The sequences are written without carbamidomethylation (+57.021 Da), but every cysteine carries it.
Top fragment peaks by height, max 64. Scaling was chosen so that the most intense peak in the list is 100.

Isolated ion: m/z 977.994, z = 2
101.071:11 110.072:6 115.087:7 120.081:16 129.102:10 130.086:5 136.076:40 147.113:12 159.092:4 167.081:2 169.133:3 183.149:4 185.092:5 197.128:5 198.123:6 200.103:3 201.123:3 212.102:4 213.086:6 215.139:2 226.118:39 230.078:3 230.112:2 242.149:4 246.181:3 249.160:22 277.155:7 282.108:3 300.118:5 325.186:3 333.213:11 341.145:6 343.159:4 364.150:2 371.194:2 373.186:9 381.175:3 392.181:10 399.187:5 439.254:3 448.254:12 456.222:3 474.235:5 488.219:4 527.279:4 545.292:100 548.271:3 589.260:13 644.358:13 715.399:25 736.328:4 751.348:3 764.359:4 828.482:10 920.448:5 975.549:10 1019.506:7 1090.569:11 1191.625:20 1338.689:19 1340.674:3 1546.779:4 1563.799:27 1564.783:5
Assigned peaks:
101.071 → imm(Q)
120.081 → imm(F)
129.102 → y1-18
130.086 → y1-17
136.076 → imm(Y)
147.113 → y1
169.133 → VP-28 internal
185.092 → DP-28 internal
197.128 → VP internal
198.123 → PQ-28 internal
213.086 → DP internal
226.118 → PQ internal
246.181 → y2
249.160 → a2
277.155 → b2
282.108 → PDS-18 internal
300.118 → PDS internal
333.213 → y3
341.145 → DPQ internal
364.150 → FTD internal
373.186 → PQF internal
392.181 → b3
399.187 → VPDS internal
474.235 → PQFT internal
527.279 → y5-18
545.292 → y5
589.260 → PQFTD internal
644.358 → y6
715.399 → y7
736.328 → PQFTDF internal
764.359 → b6
828.482 → y8
975.549 → y9
1090.569 → y10
1191.625 → y11
1338.689 → y12
1546.779 → y14-17
1563.799 → y14
Best match: YLDPQFTDFIAVPDSVK
Match confidence: almost certain, 99%
Modified residues: none | Molecular formula: C92H135N19O28 | Matched intensity: 83% | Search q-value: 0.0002 | Source protein: Dynactin 3 (P22) (dctn3, Q6GQL6) | Protein's organism: Danio rerio

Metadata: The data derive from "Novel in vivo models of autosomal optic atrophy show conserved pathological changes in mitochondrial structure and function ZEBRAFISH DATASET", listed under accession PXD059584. The sample originates from Danio rerio. Conditions of this sample: material: larval heads. Digestion was done with trypsin. The peptides were measured on Q Exactive. The software merged each recognised isotope cluster into one peak at charge 1.